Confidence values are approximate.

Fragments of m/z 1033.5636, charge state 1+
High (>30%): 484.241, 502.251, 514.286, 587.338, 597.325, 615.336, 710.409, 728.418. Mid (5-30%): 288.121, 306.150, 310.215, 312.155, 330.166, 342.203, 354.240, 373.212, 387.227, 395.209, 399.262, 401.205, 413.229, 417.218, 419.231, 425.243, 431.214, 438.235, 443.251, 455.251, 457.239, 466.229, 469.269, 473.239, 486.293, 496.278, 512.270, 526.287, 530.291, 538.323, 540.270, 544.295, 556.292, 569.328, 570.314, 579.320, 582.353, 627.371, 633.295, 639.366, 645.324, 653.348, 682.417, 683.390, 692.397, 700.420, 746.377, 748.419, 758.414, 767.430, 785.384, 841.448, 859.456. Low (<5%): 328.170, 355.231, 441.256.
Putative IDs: {"TLATDILMGV": "99%"}
Formula: C45H80N10O15S | Monoisotopic mass: 1032.5525 Da | Bonds covered: 5 of 9 | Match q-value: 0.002 | Source protein: ATP-dependent RNA helicase DHX15 (DHX15, O43143) | Protein positions: 266-275 | Species: Homo sapiens | Measured neutral mass: 1032.556 Da
Ions assigned: 615.336 b6 | 502.251 b5 | 597.325 b6-H2O | 484.241 b5-H2O | 710.409 b7-H2O | 728.418 b7 | 587.338 a6 | 401.205 internal-LATD | 443.251 internal-TDIL | 330.166 internal-TDI | 342.203 internal-DIL | 859.456 b8 | 700.420 a7 | 841.448 b8-H2O | 288.121 internal-ATD | 473.239 internal-DILM | 419.231 y4 | 387.227 b4 | 306.150 y3 | 312.155 internal-TDI-H2O

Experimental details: Sampled organism(s): Homo sapiens. Recorded for this sample: material: pancreatic islets; clinical group: non-diabetic donor; treatment: none (untreated); extract: HLA class I-bound peptides (W6/32 immunoprecipitation). Take into account that no protease digestion was applied to these peptides. Spectra were acquired on timsTOF SCP.